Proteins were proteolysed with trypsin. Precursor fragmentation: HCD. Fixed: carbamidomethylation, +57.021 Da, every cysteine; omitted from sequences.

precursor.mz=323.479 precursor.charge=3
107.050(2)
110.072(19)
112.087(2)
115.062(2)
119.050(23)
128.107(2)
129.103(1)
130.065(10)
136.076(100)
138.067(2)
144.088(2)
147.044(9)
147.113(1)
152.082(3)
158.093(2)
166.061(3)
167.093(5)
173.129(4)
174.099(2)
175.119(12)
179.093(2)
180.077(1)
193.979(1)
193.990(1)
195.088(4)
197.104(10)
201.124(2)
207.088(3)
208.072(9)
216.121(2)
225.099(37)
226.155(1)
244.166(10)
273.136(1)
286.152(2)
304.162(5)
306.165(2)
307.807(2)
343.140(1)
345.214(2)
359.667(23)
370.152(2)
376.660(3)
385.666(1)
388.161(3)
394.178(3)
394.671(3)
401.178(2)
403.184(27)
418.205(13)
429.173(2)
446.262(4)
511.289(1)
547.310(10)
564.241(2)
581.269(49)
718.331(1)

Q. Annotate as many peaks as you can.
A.
mz,ion
110.072,H immonium
112.087,R-NH3 immonium
136.076,Y immonium
158.093,y1-NH3
175.119,y1
197.104,int. SH-CO
207.088,int. SH-H2O
225.099,int. SH
286.152,y2-H2O
304.162,y2
359.667,y5++
370.152,b3-H2O
388.161,b3
394.178,y6-H2O++
394.671,y6-NH3++
401.178,y3-NH3
403.184,y6++
418.205,y3
564.241,y4-NH3
581.269,y4
718.331,y5

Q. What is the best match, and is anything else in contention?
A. {"YSHYNER": "99%"}

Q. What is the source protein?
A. Factor VII-activating protease (HABP2, Q14520), residues 398 to 404.